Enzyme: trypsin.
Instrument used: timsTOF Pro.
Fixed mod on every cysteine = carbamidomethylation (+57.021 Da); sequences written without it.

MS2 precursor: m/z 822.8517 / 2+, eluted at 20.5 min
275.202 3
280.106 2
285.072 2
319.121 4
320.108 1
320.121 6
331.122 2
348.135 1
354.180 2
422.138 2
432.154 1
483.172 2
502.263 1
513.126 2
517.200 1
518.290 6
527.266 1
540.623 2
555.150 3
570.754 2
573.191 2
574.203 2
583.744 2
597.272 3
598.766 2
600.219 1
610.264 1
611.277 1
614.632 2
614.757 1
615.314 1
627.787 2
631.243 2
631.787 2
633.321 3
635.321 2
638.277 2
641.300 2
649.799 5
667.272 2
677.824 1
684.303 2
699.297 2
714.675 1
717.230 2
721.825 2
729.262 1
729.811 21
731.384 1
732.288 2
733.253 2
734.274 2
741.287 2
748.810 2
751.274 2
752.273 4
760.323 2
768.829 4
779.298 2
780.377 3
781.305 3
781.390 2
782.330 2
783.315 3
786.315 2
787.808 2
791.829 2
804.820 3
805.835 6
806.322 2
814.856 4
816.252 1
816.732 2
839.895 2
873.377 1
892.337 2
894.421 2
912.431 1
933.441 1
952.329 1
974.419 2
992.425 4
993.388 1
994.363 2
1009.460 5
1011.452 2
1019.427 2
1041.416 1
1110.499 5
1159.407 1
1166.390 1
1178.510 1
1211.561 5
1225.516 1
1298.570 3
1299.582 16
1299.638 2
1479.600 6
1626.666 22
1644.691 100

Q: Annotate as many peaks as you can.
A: y2 +KK at 275.202, y4 +QD at 518.290, y5 +D at 633.321, y6 +F at 780.377, y7 +N at 894.421, y8 +D at 1009.460, y9 +T at 1110.499, y10 +T at 1211.561, y11 +S at 1298.570, y11^2 at 649.799, y12^2 +C at 729.811, b6 at 751.274, y5-H2O at 615.314, y8-NH3 at 992.425, y10-H2O^2 at 597.272, b6-H2O at 733.253, b8-H2O at 994.363, b12-NH3^2 at 741.287, a2 at 319.121, p at 1644.691, internal TDN at 331.122

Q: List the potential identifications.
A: {"WCSTTDNFDQDKK": "very strong"}

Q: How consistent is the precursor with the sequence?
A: The calculated m/z comes out at 822.8516, for an error of +0.2 ppm.

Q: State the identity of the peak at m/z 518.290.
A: mz=518.290; ion=y4; description=the last 4 residues (QDKK), charge 1+

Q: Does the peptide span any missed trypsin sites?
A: The count is 1, after K12.